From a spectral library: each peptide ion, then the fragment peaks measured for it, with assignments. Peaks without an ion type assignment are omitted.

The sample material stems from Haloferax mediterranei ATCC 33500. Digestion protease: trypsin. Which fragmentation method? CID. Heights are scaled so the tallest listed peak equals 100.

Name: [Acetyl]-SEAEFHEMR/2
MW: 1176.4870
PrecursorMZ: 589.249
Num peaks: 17
102.053 58 a1
130.048 16 b1
241.080 100 b2-H2O
306.160 44 y2
330.134 20 b3
360.170 41 y5++
416.179 16 y6-NH3++
435.197 28 y3
572.252 19 y4
580.238 11 precursor-H2O++
580.740 20 precursor-NH3++
719.325 17 y5
848.371 20 y6
872.331 10 b7
902.376 7 y7-NH3
919.414 13 y7
1031.439 10 y8-NH3
Reliability: 99%

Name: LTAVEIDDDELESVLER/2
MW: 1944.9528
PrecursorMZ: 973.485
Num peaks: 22
72.079 50 imm. V
86.095 38 imm. L/I
215.141 46 b2
268.164 100 b3-H2O
286.175 35 b3
300.156 28 internal AVE
304.159 30 y2
357.248 51 a4
385.241 100 b4
417.243 78 y3
514.294 94 b5
516.313 34 y4
603.348 55 y5
627.373 46 b6
732.400 70 y6
742.399 42 b7
866.425 34 y15++
1083.481 32 b10-H2O
1089.531 34 y9
1319.596 99 y11
1432.681 58 y12
1561.729 41 y13
Reliability: 99%

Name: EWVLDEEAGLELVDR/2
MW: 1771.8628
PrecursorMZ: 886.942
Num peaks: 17
72.080 25 imm. V
86.097 18 imm. L/I
175.119 25 y1
288.130 18 a2
298.117 30 b2-H2O
316.127 100 b2
328.187 33 internal VLD
397.183 61 b3-H2O
415.198 92 b3
631.339 46 y5
772.336 18 b6
801.453 50 y7
872.479 64 y8
1001.528 28 y9
1245.591 38 y11
1358.672 31 y12
1457.746 16 y13
Reliability: 99%

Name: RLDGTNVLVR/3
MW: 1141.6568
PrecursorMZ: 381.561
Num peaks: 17
72.079 93 imm. V
86.097 24 imm. L/I
87.055 32 imm. N
158.092 11 y1-NH3
175.118 40 y1
213.158 11 internal VL
243.674 9 y4++
270.194 24 b2
274.186 75 y2
385.213 9 b3
387.270 100 y3
442.240 12 b4
486.336 23 y4
525.278 10 b5-H2O
543.282 13 b5
657.332 41 b6
739.371 12 b7-NH3
Reliability: 99%